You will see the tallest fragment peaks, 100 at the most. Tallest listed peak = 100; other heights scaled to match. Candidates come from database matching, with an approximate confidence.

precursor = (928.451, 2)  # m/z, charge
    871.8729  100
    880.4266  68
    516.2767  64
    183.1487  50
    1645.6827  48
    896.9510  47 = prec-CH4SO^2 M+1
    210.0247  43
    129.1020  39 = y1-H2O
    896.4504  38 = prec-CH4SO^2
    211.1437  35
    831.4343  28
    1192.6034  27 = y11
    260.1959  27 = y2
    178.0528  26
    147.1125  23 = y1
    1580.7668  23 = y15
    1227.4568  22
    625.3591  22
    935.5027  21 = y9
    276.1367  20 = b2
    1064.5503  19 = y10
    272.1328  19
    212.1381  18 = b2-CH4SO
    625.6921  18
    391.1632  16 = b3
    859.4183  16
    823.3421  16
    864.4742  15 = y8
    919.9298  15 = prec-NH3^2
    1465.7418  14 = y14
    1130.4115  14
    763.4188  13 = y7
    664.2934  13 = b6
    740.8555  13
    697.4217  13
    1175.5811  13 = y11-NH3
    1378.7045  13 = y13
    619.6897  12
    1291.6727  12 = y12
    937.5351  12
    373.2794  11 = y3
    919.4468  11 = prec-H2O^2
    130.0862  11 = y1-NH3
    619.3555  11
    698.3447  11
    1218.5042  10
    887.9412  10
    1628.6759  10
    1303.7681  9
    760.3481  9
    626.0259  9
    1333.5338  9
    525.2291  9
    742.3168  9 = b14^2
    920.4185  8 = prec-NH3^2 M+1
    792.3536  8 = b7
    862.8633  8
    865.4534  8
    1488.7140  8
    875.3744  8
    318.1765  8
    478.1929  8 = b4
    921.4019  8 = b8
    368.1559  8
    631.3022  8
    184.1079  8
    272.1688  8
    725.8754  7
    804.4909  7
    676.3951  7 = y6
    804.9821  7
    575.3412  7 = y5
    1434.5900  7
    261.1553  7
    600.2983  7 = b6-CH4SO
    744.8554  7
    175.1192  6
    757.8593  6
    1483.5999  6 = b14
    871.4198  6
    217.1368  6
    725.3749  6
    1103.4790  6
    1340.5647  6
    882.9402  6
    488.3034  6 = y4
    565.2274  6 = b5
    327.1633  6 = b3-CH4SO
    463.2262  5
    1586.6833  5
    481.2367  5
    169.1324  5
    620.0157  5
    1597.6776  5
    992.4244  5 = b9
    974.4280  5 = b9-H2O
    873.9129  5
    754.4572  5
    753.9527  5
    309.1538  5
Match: M(ox)KDSSVQEATSTSDILK, 99%
Modified residues: oxidation on M1; Calculated monoisotopic mass: 1854.8881 Da; Matched intensity: 37%; Bonds covered: 15 of 16; Taxon: Mus musculus; Stretches of unproven order: M1-K2

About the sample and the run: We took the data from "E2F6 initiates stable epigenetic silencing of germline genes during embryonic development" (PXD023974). Sample source (organism): Mus musculus. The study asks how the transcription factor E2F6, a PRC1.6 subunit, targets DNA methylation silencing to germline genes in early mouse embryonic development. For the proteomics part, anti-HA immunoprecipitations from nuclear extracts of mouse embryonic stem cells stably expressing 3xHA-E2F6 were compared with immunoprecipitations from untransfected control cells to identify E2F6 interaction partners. Sample details: strain: E14TG2a embryonic stem cells; material: nuclear extract; genotype: control (no tagged E2F6); treatment: anti-HA immunoprecipitation. The peptides were measured on Q Exactive Plus.